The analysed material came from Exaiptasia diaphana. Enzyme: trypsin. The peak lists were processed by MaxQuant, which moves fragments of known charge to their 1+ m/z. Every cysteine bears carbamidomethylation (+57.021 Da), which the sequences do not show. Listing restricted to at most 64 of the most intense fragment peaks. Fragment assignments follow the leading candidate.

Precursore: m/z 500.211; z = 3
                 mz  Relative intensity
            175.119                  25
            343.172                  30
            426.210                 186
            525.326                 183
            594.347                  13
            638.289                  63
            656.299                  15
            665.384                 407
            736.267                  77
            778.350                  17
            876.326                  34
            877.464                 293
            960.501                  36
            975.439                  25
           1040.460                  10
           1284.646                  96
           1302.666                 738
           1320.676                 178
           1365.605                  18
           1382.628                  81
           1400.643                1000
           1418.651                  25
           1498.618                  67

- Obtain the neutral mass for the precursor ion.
  1497.611 Da. Working: subtract the proton mass 1.00728 from the m/z, then multiply by 3.

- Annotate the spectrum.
  175.119,y1
343.172,b3
426.210,b4-H3PO4
525.326,y4
594.347,y5-H3PO4
638.289,b6-H3PO4
665.384,y6-H3PO4
736.267,b6
876.326,b8-H3PO4
877.464,y8-H3PO4
975.439,y8
1498.618,precursor

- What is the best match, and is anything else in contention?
  RADT[Phospho]PDAS[Phospho]PPRR
Match confidence: near certain, 99%

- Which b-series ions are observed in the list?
  b3 and b6.